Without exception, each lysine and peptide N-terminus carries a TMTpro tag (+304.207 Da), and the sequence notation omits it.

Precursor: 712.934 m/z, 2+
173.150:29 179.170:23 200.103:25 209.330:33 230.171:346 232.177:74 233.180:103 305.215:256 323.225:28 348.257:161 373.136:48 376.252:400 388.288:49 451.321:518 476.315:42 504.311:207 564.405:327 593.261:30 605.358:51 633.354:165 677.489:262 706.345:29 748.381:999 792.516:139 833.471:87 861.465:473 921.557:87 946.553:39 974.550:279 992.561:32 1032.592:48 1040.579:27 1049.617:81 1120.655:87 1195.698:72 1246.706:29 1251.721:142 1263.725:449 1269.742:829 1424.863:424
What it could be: {"AQEDILK": 0.99}
Formula: C51[13C]14H111N11[15N]4O19
Theoretical neutral mass: 1423.8532 Da
Matched intensity: 68%
Bonds covered: 6 of 6
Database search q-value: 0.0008
Protein: Band 4.1-like protein 2 (EPB41L2, O43491)
Organism: Homo sapiens
Neutral mass: 1423.853 Da
Peak annotations:
305.215,cleaved tag
348.257,a1
373.136,internal QED
376.252,b1
451.321,y1
476.315,a2
504.311,b2
564.405,y2
605.358,a3
633.354,b3
677.489,y3
748.381,b4
792.516,y4
833.471,a5
861.465,b5
921.557,y5
946.553,a6
974.550,b6
1032.592,y6-NH3
1049.617,y6
1424.863,p

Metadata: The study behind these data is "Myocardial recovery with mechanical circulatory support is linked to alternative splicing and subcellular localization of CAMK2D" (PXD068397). The specimen is from Homo sapiens. Proteolytic enzyme: trypsin. Measurements were performed with Q Exactive HF-X as the instrument. Peaks come from MaxQuant's processed lists, in which most multiply charged fragments are given as 1+.